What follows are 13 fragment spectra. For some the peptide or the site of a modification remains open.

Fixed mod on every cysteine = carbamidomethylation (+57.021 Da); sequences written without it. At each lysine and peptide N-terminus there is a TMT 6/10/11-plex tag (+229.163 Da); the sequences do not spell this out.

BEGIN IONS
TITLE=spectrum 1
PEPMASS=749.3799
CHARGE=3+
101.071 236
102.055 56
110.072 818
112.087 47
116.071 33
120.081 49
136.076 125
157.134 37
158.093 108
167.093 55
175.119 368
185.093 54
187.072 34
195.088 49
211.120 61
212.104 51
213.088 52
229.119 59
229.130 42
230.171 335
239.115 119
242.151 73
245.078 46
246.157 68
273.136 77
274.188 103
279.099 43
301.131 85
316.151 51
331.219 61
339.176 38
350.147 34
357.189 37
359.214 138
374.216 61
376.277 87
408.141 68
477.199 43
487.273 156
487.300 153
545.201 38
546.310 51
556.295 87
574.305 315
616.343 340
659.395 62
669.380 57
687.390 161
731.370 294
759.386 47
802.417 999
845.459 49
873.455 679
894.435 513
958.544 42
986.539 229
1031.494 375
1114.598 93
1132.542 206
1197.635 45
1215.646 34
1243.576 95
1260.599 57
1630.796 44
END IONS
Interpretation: EQSLDALQTHYDELQAR
Posterior probability: 99%
Other possibilities: none in contention
PTMs: only the fixed ones | Cleavages seen: 16 of 16 | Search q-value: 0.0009
Peak assignments:
immonium Q 101.071
immonium E 102.055
immonium H 110.072
immonium R-NH3 112.087
immonium Y 136.076
y_1-NH3 158.093
y_1 175.119
int. DA 187.072
int. TH-CO 211.120
int. LD 229.119
y_2-NH3 229.130
intact tag 230.171
int. TH 239.115
int. LQ 242.151
int. DE 245.078
y_2 246.157
int. HY-CO 273.136
int. YD 279.099
int. HY 301.131
int. SLD 316.151
a_1 331.219
y_3-NH3 357.189
b_1 359.214
y_3 374.216
int. YDE 408.141
b_2 487.273
y_4 487.300
int. HYDE 545.201
a_3 546.310
b_3-H2O 556.295
b_3 574.305
y_5 616.343
a_4 659.395
b_4-H2O 669.380
b_4 687.390
y_6 731.370
b_5 802.417
a_6 845.459
b_6 873.455
y_7 894.435
a_7 958.544
b_7 986.539
y_8 1031.494
b_8 1114.598
y_9 1132.542
b_9-H2O 1197.635
b_9 1215.646
y_10-NH3 1243.576
y_10 1260.599
b_12 1630.796

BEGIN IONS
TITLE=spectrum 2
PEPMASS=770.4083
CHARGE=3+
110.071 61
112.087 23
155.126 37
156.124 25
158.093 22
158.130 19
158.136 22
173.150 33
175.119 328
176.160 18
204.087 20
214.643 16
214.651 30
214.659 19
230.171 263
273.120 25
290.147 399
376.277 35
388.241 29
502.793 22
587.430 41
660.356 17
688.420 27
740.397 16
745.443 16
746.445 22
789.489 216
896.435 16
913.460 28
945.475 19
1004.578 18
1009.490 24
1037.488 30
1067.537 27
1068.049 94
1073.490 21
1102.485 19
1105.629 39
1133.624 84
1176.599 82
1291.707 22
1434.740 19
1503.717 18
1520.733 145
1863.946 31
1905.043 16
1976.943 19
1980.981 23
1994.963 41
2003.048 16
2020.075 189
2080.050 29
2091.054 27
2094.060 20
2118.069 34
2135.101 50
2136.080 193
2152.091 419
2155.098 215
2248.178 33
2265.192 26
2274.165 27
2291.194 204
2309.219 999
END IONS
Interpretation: KSDTNEWNKNDDR
Posterior probability: 99%
Other possibilities: none in contention
PTMs: only the fixed ones | Cleavages seen: 8 of 12 | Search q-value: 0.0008
Peak assignments:
immonium R-NH3 112.087
y_1-NH3 158.093
y_1 175.119
intact tag 230.171
y_2-NH3 273.120
y_2 290.147
b_5 2+ 502.793
b_1 587.430
b_7 2+ 660.356
b_3 789.489
b_5 1004.578
b_12 2+ 1068.049
a_6 1105.629
b_6 1133.624
y_7 1176.599
y_10-NH3 1503.717
y_10 1520.733
b_10 1905.043
b_11-NH3 2003.048
b_11 2020.075
b_12-NH3 2118.069
b_12 2135.101
precursor 2309.219

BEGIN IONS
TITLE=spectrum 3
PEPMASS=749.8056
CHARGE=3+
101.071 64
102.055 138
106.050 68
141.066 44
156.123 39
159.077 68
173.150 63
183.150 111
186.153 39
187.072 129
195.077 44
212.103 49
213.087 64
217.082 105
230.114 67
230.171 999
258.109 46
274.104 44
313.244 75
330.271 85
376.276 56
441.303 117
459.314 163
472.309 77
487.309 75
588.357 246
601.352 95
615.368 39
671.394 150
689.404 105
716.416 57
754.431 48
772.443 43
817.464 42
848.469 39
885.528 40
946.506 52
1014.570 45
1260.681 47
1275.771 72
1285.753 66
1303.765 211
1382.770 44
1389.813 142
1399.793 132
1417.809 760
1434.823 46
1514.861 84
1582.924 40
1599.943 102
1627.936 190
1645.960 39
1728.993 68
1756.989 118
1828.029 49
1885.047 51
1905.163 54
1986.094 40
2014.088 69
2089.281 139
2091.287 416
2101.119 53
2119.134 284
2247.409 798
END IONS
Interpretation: IGNKEACKVLAK
Posterior probability: 60%
Other possibilities: none in contention
Peak assignments:
immonium E 102.055
intact tag 230.171
y_1 376.276
y_11 1905.163
precursor 2247.409

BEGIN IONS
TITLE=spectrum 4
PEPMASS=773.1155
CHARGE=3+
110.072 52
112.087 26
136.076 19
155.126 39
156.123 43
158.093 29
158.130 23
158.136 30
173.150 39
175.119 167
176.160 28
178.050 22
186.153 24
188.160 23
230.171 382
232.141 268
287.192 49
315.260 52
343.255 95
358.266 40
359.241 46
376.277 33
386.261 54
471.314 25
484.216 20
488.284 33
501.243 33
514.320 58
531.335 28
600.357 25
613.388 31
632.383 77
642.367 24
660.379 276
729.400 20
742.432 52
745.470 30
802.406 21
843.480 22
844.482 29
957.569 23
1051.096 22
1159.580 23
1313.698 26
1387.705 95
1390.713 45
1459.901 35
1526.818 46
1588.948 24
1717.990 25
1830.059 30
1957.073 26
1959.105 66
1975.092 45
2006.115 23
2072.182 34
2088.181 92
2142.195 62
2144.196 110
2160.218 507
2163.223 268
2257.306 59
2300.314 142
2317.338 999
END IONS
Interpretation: LQEEEQKKEELAR
Posterior probability: 99%
Other possibilities: none in contention
PTMs: only the fixed ones | Cleavages seen: 9 of 12 | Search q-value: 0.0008
Peak assignments:
immonium R-NH3 112.087
y_1-NH3 158.093
y_1 175.119
intact tag 230.171
a_1 315.260
b_1 343.255
y_3 359.241
b_2 471.314
y_4 488.284
b_3 600.357
b_4 729.400
y_8 1459.901
y_9 1588.948
y_10 1717.990
b_9 1830.059
y_12-H2O 1957.073
b_10 1959.105
y_12 1975.092
b_11 2072.182
precursor 2317.338

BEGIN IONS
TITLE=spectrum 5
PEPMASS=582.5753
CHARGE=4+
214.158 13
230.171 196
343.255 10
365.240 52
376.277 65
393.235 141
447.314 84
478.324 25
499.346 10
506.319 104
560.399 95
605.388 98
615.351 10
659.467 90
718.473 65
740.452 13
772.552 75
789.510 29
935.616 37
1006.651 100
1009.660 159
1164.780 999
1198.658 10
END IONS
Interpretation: LITNSEEIAFYNGNKR
Posterior probability: 60%
Other possibilities: none in contention
Peak assignments:
intact tag 230.171
b_1 343.255
b_5-H2O 740.452
y_8 1198.658

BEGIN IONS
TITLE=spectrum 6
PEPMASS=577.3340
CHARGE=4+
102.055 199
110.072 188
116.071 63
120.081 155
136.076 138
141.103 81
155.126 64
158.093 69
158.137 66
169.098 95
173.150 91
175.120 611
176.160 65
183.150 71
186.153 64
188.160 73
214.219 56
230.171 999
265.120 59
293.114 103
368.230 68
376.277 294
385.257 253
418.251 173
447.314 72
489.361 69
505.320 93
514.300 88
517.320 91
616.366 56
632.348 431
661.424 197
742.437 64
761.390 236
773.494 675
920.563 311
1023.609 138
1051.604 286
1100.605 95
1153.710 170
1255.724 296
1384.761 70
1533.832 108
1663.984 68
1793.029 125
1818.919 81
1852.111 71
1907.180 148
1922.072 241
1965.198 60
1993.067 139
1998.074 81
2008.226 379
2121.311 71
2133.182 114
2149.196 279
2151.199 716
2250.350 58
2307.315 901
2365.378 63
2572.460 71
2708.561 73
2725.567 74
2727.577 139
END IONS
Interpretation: AKDFMPASKEEPIR
Posterior probability: 99%
Other possibilities: none in contention
PTMs: only the fixed ones | Cleavages seen: 7 of 13 | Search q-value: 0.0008
Peak assignments:
immonium E 102.055
immonium F 120.081
y_1-NH3 158.093
y_1 175.120
intact tag 230.171
y_3-NH3 368.230
y_3 385.257
y_4 514.300
int. PASKE 742.437
b_3 773.494
b_4 920.563
a_5 1023.609
b_5 1051.604
y_9 1255.724
y_11 1533.832
b_9 1663.984
b_10 1793.029
b_11 1922.072

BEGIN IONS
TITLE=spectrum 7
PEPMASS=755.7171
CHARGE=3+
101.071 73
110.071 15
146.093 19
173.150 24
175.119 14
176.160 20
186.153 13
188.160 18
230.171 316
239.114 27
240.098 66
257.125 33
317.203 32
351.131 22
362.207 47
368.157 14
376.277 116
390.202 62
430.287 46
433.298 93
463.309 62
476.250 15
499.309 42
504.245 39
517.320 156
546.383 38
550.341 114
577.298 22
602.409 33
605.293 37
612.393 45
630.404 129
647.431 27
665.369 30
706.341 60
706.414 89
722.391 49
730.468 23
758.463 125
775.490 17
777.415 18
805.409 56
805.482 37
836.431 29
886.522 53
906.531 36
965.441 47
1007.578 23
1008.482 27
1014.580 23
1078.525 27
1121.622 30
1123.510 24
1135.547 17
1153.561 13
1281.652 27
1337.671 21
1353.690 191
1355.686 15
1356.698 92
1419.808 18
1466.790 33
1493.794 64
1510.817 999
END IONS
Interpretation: SLSLQQQQDGDNGDSSK
Posterior probability: 99%
Other possibilities: none in contention
PTMs: only the fixed ones | Cleavages seen: 15 of 16 | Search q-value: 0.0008
Peak assignments:
immonium Q 101.071
intact tag 230.171
b_1 317.203
y_1 376.277
b_2 430.287
y_2 463.309
b_3-H2O 499.309
b_3 517.320
y_3 550.341
a_4 602.409
b_4-H2O 612.393
b_4 630.404
y_4 665.369
y_5 722.391
a_5 730.468
b_5 758.463
y_6 836.431
b_6 886.522
y_8 1008.482
b_7 1014.580
y_9 1123.510

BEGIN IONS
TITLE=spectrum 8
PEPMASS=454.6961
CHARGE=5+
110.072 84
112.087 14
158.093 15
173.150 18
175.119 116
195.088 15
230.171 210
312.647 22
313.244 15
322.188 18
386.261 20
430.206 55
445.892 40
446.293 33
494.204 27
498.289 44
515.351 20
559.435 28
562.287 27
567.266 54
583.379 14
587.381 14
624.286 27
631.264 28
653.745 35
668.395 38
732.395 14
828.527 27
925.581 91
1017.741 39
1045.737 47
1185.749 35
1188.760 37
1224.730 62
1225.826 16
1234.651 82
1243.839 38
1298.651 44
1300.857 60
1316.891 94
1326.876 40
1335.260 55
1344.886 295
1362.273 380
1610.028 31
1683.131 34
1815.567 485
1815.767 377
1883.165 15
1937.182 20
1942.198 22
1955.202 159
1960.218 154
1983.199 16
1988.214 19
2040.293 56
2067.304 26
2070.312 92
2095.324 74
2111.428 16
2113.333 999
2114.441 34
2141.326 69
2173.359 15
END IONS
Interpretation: TKKPTTPPAQKR
Posterior probability: 99%
Other possibilities: none in contention
PTMs: only the fixed ones | Cleavages seen: 6 of 11 | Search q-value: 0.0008
Peak assignments:
immonium R-NH3 112.087
y_1-NH3 158.093
y_1 175.119
intact tag 230.171
y_2-NH3 515.351
y_5 828.527
y_6 925.581
a_3 1017.741
b_3 1045.737
y_9 1224.730
b_5-H2O 1225.826
b_5 1243.839
a_6 1316.891
b_6-H2O 1326.876
b_6 1344.886
b_9 1610.028

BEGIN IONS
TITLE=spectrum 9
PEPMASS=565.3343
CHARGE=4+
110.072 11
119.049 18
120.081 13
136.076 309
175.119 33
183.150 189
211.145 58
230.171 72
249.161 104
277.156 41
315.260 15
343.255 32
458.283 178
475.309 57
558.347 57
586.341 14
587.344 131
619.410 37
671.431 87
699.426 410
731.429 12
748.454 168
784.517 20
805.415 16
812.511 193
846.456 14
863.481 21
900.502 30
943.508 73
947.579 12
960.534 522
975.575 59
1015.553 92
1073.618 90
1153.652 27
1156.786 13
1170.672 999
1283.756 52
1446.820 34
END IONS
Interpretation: LDQLIYIPLPDEKSR
Posterior probability: 99%
Other possibilities: none in contention
PTMs: only the fixed ones | Cleavages seen: 13 of 14 | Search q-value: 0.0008
Peak assignments:
immonium Y 136.076
y_1 175.119
int. IP-CO 183.150
int. IP 211.145
intact tag 230.171
int. IY-CO 249.161
int. IY 277.156
a_1 315.260
b_1 343.255
b_2 458.283
a_3 558.347
b_3 586.341
y_3 619.410
a_4 671.431
b_4 699.426
y_4-NH3 731.429
y_4 748.454
a_5 784.517
b_5 812.511
y_5-NH3 846.456
y_5 863.481
y_6-NH3 943.508
a_6 947.579
y_6 960.534
b_6 975.575
y_7 1073.618
y_8-NH3 1153.652
y_8 1170.672
y_9 1283.756
y_10 1446.820

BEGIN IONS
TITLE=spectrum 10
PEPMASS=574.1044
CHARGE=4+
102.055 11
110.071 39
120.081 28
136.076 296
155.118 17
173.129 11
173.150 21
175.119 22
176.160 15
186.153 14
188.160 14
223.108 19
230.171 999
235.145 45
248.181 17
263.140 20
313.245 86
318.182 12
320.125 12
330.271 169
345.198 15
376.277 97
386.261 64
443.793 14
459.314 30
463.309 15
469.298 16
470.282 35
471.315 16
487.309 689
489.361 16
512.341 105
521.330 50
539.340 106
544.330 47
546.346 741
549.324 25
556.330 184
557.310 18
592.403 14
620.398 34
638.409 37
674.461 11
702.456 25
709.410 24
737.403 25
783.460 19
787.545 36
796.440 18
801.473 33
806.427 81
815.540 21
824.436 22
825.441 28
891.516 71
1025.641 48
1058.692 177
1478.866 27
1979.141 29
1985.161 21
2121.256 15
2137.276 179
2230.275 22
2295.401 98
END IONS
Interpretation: DKLPNYEEKIK
Posterior probability: 90%
Other possibilities: none in contention
PTMs: only the fixed ones | Cleavages seen: 5 of 10 | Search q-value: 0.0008
Peak assignments:
immonium E 102.055
immonium Y 136.076
intact tag 230.171
b_1 345.198
y_1 376.277
y_2 489.361
a_2 674.461
b_2 702.456
a_3 787.545
b_3 815.540
y_8 1478.866

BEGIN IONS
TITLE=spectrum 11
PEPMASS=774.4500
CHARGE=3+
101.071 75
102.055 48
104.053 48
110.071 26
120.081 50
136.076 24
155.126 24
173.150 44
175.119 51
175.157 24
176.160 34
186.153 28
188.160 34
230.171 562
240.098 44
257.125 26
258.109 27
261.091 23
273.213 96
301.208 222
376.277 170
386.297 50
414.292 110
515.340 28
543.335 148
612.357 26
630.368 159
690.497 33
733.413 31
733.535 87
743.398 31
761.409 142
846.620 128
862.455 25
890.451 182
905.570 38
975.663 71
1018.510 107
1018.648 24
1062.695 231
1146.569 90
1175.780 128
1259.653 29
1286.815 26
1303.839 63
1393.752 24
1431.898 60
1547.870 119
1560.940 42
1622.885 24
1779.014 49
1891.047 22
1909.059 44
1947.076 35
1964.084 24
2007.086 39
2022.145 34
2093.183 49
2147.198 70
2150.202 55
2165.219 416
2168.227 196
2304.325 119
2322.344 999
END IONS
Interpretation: AIESMEQQLSELKK
Posterior probability: 99%
Other possibilities: none in contention
PTMs: only the fixed ones | Cleavages seen: 13 of 13 | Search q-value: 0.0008
Peak assignments:
immonium Q 101.071
immonium E 102.055
immonium M 104.053
intact tag 230.171
int. EQ-H2O 240.098
int. QQ 257.125
int. EQ 258.109
int. ME 261.091
a_1 273.213
b_1 301.208
y_1 376.277
a_2 386.297
b_2 414.292
a_3 515.340
b_3 543.335
b_4-H2O 612.357
b_4 630.368
a_5 733.413
y_2 733.535
b_5-H2O 743.398
b_5 761.409
y_3 846.620
a_6 862.455
b_6 890.451
y_4 975.663
b_7 1018.510
y_5 1062.695
b_8 1146.569
y_6 1175.780
b_9 1259.653
y_7-NH3 1286.815
y_7 1303.839
y_8 1431.898
y_9 1560.940
y_11 1779.014

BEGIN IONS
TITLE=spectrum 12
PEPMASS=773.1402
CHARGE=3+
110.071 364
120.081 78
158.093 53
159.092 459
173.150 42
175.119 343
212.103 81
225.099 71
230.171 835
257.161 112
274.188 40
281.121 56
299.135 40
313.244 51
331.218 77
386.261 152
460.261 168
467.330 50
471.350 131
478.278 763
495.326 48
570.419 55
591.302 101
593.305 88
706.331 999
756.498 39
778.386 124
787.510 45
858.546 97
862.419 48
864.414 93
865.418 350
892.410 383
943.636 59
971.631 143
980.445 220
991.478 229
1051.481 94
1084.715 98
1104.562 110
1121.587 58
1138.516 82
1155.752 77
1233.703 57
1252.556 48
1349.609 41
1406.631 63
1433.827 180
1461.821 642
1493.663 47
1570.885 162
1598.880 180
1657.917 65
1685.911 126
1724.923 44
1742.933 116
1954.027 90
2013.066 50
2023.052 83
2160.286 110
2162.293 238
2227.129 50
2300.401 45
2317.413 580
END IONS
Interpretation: AKEALIAASETLKER
Posterior probability: 90%
Other possibilities: none in contention
PTMs: only the fixed ones | Cleavages seen: 6 of 14 | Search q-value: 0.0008
Peak assignments:
y_1-NH3 158.093
y_1 175.119
intact tag 230.171
y_4-H2O 756.498
b_3 787.510
b_4 858.546
a_5 943.636
b_5 971.631
b_6 1084.715
b_7 1155.752
y_9 1233.703
precursor 2317.413

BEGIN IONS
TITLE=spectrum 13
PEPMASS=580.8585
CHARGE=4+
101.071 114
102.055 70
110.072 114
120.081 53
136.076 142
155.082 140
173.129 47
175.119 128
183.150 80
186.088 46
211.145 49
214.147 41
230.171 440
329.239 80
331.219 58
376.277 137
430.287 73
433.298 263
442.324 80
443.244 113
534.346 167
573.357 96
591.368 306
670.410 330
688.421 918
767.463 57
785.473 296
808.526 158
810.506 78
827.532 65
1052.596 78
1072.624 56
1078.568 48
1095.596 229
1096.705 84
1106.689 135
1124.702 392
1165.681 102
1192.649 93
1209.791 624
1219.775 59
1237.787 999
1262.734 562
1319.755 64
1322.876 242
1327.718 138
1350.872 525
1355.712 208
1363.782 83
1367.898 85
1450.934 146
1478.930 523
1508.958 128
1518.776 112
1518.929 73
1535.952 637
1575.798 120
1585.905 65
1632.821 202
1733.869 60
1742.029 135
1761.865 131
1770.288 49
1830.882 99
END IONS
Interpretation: TVLQRPLSLIQGPPGTGK
Posterior probability: 99%
Other possibilities: none in contention
PTMs: only the fixed ones | Cleavages seen: 13 of 17 | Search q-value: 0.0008
Peak assignments:
immonium Q 101.071
int. GP 155.082
int. PL-CO 183.150
int. QG 186.088
int. PL 211.145
intact tag 230.171
b_1 331.219
y_1 376.277
b_2 430.287
y_2 433.298
y_3 534.346
y_4-H2O 573.357
y_4 591.368
y_5-H2O 670.410
y_5 688.421
y_6-H2O 767.463
y_6 785.473
b_5-NH3 810.506
b_5 827.532
a_8 1096.705
b_8-H2O 1106.689
b_8 1124.702
a_9 1209.791
b_9-H2O 1219.775
b_9 1237.787
a_10 1322.876
b_10 1350.872
a_11 1450.934
b_11 1478.930
b_12-NH3 1518.929
b_12 1535.952

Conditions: The sample was obtained from Homo sapiens. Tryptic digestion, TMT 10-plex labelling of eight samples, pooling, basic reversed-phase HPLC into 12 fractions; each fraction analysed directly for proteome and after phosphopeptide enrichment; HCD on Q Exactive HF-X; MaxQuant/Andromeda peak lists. The protease used was trypsin. Tandem mass spectra were obtained on Q Exactive HF-X. Note that fragments of known charge are reported as if singly charged.